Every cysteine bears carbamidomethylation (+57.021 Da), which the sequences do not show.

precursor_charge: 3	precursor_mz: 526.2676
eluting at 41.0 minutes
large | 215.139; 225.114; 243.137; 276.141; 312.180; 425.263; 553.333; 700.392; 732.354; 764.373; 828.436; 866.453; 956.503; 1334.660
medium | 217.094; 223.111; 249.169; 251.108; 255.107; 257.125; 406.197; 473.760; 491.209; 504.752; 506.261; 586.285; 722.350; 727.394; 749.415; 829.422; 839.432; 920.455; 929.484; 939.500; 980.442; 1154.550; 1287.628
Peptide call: IEYSQQQFQIHR
How sure: firm, 99%
Mods: none
Molecular formula: C70H105N21O21
Calculated mass: 1575.7794 Da
Mass error: +1.0 ppm
Explained intensity: 46%
Protein match: ADP-ribosylation factor interacting protein 1 (arfaptin 1) (arfip1, A0A060Y019)
Location: 502-513
Species: Oncorhynchus mykiss
Measured neutral mass: 1575.781 Da
Stretches of unproven order: S4-Q5, F8-Q9, H11-R12
Fragment assignments:
| m/z | ion |
|---|---|
| 215.139 | a2 |
| 243.137 | b2 |
| 257.125 | int(QQ) |
| 312.180 | y2 |
| 406.197 | b3 |
| 425.263 | y3 |
| 700.392 | y5 |
| 732.354 | y11 2+ |
| 828.436 | y6 |
| 956.503 | y7 |
| 1154.550 | y9-NH3 |
| 1334.660 | y10 |

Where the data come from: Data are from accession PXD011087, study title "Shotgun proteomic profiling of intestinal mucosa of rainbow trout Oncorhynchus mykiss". Sampled organism(s): Oncorhynchus mykiss. Conditions of this sample: material: posterior intestinal mucosa; treatment: Yersinia ruckeri biotype 1 (CSF007-82) bath exposure; time: 3 days post exposure; extract: FASP tryptic digest. The proteins underwent trypsin digestion. Instrument: TripleTOF 5600.